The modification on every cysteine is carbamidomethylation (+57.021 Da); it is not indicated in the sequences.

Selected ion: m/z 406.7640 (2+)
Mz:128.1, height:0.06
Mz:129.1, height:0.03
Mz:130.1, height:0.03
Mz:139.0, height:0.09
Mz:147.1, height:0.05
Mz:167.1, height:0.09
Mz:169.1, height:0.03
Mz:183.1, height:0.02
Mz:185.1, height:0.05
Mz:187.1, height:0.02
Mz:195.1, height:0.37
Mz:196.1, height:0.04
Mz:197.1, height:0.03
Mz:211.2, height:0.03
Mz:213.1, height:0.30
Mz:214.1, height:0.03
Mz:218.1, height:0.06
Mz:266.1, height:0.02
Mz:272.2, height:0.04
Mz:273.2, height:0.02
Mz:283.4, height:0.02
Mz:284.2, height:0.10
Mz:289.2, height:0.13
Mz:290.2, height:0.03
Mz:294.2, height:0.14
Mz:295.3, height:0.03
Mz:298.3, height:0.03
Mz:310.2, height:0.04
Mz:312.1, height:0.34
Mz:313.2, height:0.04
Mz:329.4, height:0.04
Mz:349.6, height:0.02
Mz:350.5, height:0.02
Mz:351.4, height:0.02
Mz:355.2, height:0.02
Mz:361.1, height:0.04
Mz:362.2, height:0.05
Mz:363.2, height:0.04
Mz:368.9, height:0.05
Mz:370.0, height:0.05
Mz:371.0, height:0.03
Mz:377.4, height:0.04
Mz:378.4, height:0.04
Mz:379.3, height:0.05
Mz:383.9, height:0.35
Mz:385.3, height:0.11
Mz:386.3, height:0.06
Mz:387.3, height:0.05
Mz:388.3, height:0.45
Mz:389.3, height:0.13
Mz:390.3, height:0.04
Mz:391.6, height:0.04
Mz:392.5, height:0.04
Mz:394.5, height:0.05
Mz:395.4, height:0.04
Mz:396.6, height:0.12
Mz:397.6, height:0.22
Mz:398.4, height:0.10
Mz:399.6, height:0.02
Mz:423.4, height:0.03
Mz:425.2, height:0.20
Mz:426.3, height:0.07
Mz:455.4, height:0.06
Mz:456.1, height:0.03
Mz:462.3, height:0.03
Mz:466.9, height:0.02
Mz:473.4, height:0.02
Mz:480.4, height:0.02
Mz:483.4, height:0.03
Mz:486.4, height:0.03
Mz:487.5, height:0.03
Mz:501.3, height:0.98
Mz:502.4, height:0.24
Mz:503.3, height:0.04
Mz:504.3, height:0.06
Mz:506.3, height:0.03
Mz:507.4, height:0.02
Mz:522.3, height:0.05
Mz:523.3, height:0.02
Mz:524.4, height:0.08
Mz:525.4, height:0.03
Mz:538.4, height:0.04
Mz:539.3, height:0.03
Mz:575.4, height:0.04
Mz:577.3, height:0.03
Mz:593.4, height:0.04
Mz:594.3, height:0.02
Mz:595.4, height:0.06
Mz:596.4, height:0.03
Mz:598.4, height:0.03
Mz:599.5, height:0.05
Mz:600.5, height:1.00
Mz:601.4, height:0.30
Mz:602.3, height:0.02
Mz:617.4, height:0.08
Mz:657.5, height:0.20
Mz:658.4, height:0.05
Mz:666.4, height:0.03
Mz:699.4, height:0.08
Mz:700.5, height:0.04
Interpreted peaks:
147.1  y1 +K
218.1  y2 +A
289.2  y3 +A
388.3  y4 +V
501.3  y5 +L
600.5  y6 +V
657.5  y7 +G
213.1  b2 +[Acetyl]-IG
312.1  b3 +V
425.2  b4 +L
524.4  b5 +V
595.4  b6 +A
666.4  b7 +A
130.1  y1-NH3
294.2  b3-H2O
506.3  b5-H2O
577.3  b6-H2O
185.1  a2
284.2  a3
195.1  b2-H2O or y4²⁺
397.6  p-H2O²⁺
389.3  y4+i
426.3  b4+i
502.4  y5+i
525.4  b5+i
601.4  y6+i
658.4  y7+i
Call: [Acetyl]-IGVLVAAK
Match probability: 60%
Next best: nothing close
Measured neutral mass: 811.513 Da

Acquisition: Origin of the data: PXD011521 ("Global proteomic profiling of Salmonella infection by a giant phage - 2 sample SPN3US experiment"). Digestion: trypsin. The measurements were made on LTQ Orbitrap Velos. Fragment m/z values are accurate only to about 0.5.